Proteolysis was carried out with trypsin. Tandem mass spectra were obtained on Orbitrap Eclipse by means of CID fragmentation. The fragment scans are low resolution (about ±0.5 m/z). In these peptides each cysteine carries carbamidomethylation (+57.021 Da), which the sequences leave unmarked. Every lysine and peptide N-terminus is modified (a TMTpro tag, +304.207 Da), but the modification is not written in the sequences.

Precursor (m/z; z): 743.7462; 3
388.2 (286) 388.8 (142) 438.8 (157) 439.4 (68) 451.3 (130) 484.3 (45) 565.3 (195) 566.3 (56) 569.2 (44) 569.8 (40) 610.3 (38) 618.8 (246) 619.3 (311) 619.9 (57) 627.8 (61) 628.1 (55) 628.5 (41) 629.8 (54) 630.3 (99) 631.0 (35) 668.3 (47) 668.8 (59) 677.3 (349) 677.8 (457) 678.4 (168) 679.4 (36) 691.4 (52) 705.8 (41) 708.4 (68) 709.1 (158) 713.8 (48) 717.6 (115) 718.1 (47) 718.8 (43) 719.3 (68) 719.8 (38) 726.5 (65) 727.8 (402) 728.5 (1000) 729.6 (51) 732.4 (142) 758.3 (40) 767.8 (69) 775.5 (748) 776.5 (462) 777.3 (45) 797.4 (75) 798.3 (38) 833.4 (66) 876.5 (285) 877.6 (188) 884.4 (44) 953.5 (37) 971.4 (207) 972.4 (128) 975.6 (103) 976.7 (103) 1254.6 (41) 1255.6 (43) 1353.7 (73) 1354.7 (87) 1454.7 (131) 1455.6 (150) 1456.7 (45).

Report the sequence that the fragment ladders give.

Precursor at m/z 743.7462 and 3+, hence neutral mass 2228.217 Da.

y-ion ladder, read starting at the C-terminus, from H2O plus a proton (19.018):
y1 451.3: +432.3 = K(+304.21)
y2 565.3: +114.0 = N
y3 678.4: +113.1 = L/I
y4 775.5: +97.1 = P
y5 876.5: +101.0 = T
y6 975.6: +99.1 = V
What is left from the last y ion to MH+: 1253.6 = residues not identified by this step

Beginning at a proton (1.007), read the b ions from the N-terminus:
b? 668.3: +667.3 = residues not identified by this step
b? 797.4: +129.1 = E
b? 884.4: +87.0 = S
b? 971.4: +87.0 = S
b? 1254.6: +283.2 = a mass that would fit P + W
b? 1353.7: +99.1 = V
b? 1454.7: +101.0 = T

Sequence with mass gaps: [gap 667.3]ESS[gap 283.2]VTPLNK. I and L are not distinguished.

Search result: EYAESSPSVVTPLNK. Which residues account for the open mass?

667.3 Da is [TMTpro]-EYA, whose residues add up to 667.350.
283.2 Da is PSV, whose residues add up to 283.153.
The peptide's calculated mass is 2228.219 Da.

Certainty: 99%
Fragment annotation:
| m/z | ion |
|---|---|
| 388.2 | y4^2 |
| 438.8 | y5^2 |
| 451.3 | y1 |
| 565.3 | y2 |
| 566.3 | y2+i |
| 619.3 | b9-H2O^2 |
| 627.8 | b9^2 |
| 630.3 | y9^2 |
| 668.3 | b3 |
| 677.8 | b10^2 |
| 678.4 | y3 |
| 679.4 | y3+i |
| 727.8 | b11^2 |
| 775.5 | y4 |
| 797.4 | b4 |
| 798.3 | b4+i |
| 876.5 | y5 |
| 877.6 | y5+i |
| 884.4 | b5 |
| 953.5 | b6-H2O |
| 971.4 | b6 |
| 972.4 | b6+i |
| 975.6 | y6 |
| 1254.6 | b9 |
| 1353.7 | b10 |
| 1454.7 | b11 |